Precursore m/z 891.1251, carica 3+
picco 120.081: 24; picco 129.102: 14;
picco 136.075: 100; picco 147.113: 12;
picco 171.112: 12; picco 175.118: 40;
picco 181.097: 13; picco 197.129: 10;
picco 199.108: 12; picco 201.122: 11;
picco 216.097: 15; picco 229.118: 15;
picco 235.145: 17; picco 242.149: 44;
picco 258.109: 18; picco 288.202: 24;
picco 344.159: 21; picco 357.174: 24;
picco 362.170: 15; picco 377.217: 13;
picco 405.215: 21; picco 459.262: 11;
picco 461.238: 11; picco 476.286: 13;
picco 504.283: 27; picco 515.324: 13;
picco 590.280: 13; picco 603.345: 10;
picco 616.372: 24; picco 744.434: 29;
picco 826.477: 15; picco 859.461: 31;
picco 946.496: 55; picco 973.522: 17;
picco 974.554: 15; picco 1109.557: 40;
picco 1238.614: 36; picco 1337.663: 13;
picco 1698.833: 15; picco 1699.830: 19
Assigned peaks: {"175.118": "y1", "288.202": "y2", "515.324": "y4", "616.372": "y5", "744.434": "y6", "859.461": "y7", "946.496": "y8", "1109.557": "y9", "1238.614": "y10", "1337.663": "y11", "1698.833": "y14", "242.149": "b3", "405.215": "b4", "504.283": "b5", "603.345": "b6", "973.522": "b9", "377.217": "a4", "476.286": "a5", "171.112": "internal PT-28", "181.097": "internal PT-18", "199.108": "internal PT", "201.122": "internal VE-28", "216.097": "internal TN", "229.118": "internal VE", "258.109": "internal EQ", "344.159": "internal PTY-18", "357.174": "internal VEQ", "362.170": "internal PTY", "461.238": "internal PTYV", "590.280": "internal PTYVE", "136.075": "imm(Y)", "1699.830": "y14 13C"}
Peptide: GALYVVEQIPTYVEYSDQTNILR - 99%
Mods: none
Chemical formula: C121H187N29O39
Calculated mass: 2670.3541 Da
Precursor mass error: -0.2 ppm
Intensity explained: 87%
Cleavages seen: 15 of 22
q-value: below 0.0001
Residues the ladder does not order: G1-L3, E7-I9, P10-Y12, N20-I21

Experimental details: Source organism: Rattus norvegicus. For digestion, trypsin was used. Instrument: Q Exactive.